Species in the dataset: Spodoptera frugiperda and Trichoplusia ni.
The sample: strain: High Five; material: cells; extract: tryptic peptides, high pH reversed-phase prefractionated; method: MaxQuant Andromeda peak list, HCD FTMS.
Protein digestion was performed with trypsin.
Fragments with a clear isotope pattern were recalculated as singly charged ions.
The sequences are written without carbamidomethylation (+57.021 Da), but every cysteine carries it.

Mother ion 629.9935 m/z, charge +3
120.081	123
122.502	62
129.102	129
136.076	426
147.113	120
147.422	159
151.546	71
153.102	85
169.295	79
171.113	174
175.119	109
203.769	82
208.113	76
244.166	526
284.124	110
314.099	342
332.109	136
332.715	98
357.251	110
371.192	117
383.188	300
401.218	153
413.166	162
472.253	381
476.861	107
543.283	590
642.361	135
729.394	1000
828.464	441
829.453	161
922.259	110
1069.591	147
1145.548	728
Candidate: DDTVSSTLQIVSVAAPER
Chance of being right: 99%
PTMs: none
Precursor mass error: +0.1 ppm
Share of listed intensity explained: 52%
Bond coverage: 10 of 17
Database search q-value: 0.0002
Protein: AP-1 complex subunit gamma (LOC113506679, A0A7E5WWU0)
Organism: Trichoplusia ni
Residues the ladder does not order: V4-L8, Q9-I10, P16-E17
Ion assignments: 729.394 [y7]; 543.283 [y5]; 828.464 [y8]; 472.253 [y4]; 314.099 [b3-18]; 171.113 [int. VA]; 413.166 [b4-18]; 829.453 [y16(2+)]; 401.218 [y3]; 1069.591 [y10]; 332.109 [b3]; 642.361 [y6]; 175.119 [y1]